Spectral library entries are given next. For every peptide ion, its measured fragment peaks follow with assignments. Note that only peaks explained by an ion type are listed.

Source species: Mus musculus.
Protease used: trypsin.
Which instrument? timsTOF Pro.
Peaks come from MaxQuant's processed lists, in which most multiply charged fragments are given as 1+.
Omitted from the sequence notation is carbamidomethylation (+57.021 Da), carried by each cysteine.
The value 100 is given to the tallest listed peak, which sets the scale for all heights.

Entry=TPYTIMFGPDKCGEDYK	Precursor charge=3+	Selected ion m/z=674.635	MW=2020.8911
m/z  Relative  label
310.173  11  y2
362.174  5  b3
433.193  1  int MFGP
435.222  1  a4
445.204  2  b4-H2O
462.132  2  int CGED
463.211  3  b4
556.242  3  y9²⁺
558.296  3  b5-H2O
576.292  2  b5
611.273  2  y5
689.332  3  b6-H2O
707.341  1  b6
771.301  4  y6
899.390  1  y7
1168.492  6  y10
1315.572  8  y11
1446.601  18  y12
1559.691  9  y13
1660.743  26  y14
1806.803  1  y15-NH3
1823.801  32  y15
1902.829  4  y16-H2O
1920.851  66  y16
2021.900  100  precursor
$$$$
Probability correct: 99%